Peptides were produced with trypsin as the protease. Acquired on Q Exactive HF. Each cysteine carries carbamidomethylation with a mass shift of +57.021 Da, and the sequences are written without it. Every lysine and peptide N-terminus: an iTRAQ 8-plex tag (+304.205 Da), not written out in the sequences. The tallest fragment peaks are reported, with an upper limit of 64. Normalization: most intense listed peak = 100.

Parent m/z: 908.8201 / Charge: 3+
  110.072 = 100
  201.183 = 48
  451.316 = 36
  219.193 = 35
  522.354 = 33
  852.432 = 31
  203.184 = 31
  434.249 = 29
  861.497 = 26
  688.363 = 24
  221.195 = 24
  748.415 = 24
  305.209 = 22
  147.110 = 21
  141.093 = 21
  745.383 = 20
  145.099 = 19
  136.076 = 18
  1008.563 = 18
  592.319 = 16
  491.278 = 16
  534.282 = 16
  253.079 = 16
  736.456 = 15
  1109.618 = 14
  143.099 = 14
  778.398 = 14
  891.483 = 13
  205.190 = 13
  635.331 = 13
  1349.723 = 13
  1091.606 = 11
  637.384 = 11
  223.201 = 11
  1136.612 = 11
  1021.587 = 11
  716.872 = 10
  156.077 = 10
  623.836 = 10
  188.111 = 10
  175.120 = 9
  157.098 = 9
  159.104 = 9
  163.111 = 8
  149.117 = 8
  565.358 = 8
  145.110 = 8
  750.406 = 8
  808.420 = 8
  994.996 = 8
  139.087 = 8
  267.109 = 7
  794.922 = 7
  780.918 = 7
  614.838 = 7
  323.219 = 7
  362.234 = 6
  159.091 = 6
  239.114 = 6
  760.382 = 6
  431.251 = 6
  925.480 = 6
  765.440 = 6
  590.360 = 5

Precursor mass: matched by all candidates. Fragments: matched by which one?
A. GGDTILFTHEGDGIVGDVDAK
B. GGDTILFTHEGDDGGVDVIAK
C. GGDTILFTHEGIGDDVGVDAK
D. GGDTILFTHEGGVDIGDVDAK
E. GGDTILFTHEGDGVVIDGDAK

Pick D, GGDTILFTHEGGVDIGDVDAK. How many b and y ions match? 17 for A, 14 for B, 17 for C, 22 for D and 17 for E.

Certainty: secure
Fragment ions: y1 (451.316); y2 (522.354); y3 (637.384); y4 (736.456); y7 (1021.587); y8 (1136.612); y11 (1349.723); y13^2+ (808.420); b1 (362.234); b3 (534.282); b4 (635.331); b5 (748.415); b6 (861.497); b7 (1008.563); b8 (1109.618); b9^2+ (623.836); b10^2+ (688.363); b11^2+ (716.872); b12^2+ (745.383); b13^2+ (794.922); b14^2+ (852.432); b17^2+ (994.996); y6-NH3 (891.483); b8-H2O (1091.606); b9-H2O^2+ (614.838); int GV (157.098); int TH (239.114); int HE (267.109); imm H (110.072)